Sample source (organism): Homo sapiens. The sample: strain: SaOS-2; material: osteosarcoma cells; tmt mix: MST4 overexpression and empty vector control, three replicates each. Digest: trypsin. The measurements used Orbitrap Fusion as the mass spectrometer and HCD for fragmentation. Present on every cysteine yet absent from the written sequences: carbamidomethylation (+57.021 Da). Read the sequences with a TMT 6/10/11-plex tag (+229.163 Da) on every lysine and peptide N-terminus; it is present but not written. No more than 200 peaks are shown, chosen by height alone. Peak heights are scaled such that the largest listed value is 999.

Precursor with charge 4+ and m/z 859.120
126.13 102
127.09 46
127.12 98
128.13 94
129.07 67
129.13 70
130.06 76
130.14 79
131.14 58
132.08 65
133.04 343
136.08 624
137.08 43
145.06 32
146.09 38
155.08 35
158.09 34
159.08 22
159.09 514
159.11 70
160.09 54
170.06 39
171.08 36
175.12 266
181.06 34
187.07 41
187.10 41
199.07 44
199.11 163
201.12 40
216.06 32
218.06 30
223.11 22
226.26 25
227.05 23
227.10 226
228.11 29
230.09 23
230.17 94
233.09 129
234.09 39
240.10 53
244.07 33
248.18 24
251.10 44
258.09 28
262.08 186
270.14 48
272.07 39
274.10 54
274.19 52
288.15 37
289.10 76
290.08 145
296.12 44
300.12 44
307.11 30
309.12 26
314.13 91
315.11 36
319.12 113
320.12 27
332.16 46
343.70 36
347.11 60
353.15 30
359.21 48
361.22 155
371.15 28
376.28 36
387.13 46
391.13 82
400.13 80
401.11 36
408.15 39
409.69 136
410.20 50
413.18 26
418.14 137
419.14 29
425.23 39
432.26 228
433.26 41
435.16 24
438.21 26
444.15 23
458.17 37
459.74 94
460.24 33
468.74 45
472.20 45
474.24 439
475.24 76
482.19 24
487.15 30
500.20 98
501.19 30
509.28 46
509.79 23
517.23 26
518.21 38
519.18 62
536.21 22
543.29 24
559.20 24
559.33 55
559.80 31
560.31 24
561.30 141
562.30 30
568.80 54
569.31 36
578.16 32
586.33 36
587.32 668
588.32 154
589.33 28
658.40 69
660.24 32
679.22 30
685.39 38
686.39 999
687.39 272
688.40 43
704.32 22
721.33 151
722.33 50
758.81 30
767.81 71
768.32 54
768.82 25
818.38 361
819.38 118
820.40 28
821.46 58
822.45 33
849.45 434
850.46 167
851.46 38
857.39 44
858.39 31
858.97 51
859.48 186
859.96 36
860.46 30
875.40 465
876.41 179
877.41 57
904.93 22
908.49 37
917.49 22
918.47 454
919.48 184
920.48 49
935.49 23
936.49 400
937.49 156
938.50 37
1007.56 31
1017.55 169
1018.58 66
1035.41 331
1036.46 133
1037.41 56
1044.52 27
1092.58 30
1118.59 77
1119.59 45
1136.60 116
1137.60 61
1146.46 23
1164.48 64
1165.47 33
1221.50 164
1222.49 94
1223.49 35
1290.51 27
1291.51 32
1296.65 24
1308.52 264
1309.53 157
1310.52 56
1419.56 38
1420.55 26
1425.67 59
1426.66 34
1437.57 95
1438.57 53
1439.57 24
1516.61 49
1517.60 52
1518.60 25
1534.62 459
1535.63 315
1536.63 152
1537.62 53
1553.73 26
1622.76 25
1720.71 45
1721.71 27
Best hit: EDIVYSVTCEQCWPESGECGPCEASVR
Match confidence: 0.99
Other contenders: none
PTMs: only the fixed ones; Elemental formula: C139[13C]4H218N37[15N]O52S4; Theoretical neutral mass: 3432.4570 Da; Share of listed intensity explained: 83%; Bond coverage: 23 of 26; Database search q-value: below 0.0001; Source protein: Ephrin type-A receptor 2 (EPHA2, P29317); Species: Homo sapiens; Order taken from the database: V7-T8, C9-E10, E18-C19
Fragment assignments:
175.12 → y1
274.19 → y2
361.22 → y3
432.26 → y4
561.30 → y5
721.33 → y6
818.38 → y7
409.69 → y7(2+)
875.40 → y8
438.21 → y8(2+)
1164.48 → y10
1221.50 → y11
1308.52 → y12
1437.57 → y13
1534.62 → y14
767.81 → y14(2+)
1720.71 → y15
359.21 → b1
474.24 → b2
587.32 → b3
686.39 → b4
849.45 → b5
936.49 → b6
1136.60 → b8
1425.67 → b10
1553.73 → b11
158.09 → y1-NH3
543.29 → y5-H2O
857.39 → y8-H2O
1146.46 → y10-H2O
1290.51 → y12-H2O
1291.51 → y12-NH3
1419.56 → y13-H2O
1516.61 → y14-H2O
1517.60 → y14-NH3
758.81 → y14-H2O(2+)
918.47 → b6-H2O
1017.55 → b7-H2O
1118.59 → b8-H2O
559.33 → a3
658.40 → a4
821.46 → a5
908.49 → a6
127.09 → GP-CO internal
145.06 → SG internal
155.08 → GP internal
159.08 → AS internal
187.07 → GE internal
199.11 → PE-CO internal
201.12 → VT internal
218.06 → CG internal
223.11 → YS-CO internal
227.10 → PE internal
230.09 → PC-CO internal
233.09 → YS-H2O internal
234.09 → TC-CO internal
244.07 → TC-H2O internal
251.10 → YS internal
258.09 → PC internal
262.08 → TC internal
270.14 → SVT-H2O internal
272.07 → CE-H2O internal
274.10 → ESG internal
288.15 → SVT internal
289.10 → QC internal
290.08 → CE internal
296.12 → PES-H2O internal
314.13 → PES internal
319.12 → CW-CO internal
347.11 → CW internal
371.15 → PESG internal
387.13 → PCE internal
391.13 → TCE internal
400.13 → CEQ-H2O internal
413.18 → WPE internal
418.14 → CEQ internal
444.15 → ECGP internal
458.17 → PCEA internal
500.20 → PESGE internal
519.18 → TCEQ internal
578.16 → CEQC internal
133.04 → imm(C(cam))
136.08 → imm(Y)
159.09 → imm(W)
230.17 → tag ion
126.13 → reporter
127.12 → reporter
128.13 → reporter
129.13 → reporter
130.14 → reporter
131.14 → reporter
137.08 → imm(Y) 13C
160.09 → imm(W) 13C
228.11 → PE internal 13C
320.12 → CW-CO internal 13C
410.20 → y7(2+) 13C
419.14 → CEQ internal 13C
475.24 → b2 13C
562.30 → y5 13C
588.32 → b3 13C
589.33 → b3 13C2
687.39 → b4 13C
688.40 → b4 13C2
722.33 → y6 13C
768.32 → y14(2+) 13C
768.82 → y14(2+) 13C2
819.38 → y7 13C
822.45 → a5 13C
850.46 → b5 13C
851.46 → b5 13C2
858.39 → y8-H2O 13C
876.41 → y8 13C
877.41 → y8 13C2
919.48 → b6-H2O 13C
920.48 → b6-H2O 13C2
937.49 → b6 13C
938.50 → b6 13C2
1119.59 → b8-H2O 13C
1137.60 → b8 13C
1165.47 → y10 13C
1222.49 → y11 13C
1223.49 → y11 13C2
1309.53 → y12 13C
1310.52 → y12 13C2
1426.66 → b10 13C
1438.57 → y13 13C
1439.57 → y13 13C2
1518.60 → y14-NH3 13C
1535.63 → y14 13C
1536.63 → y14 13C2
1537.62 → y14 13C3
1721.71 → y15 13C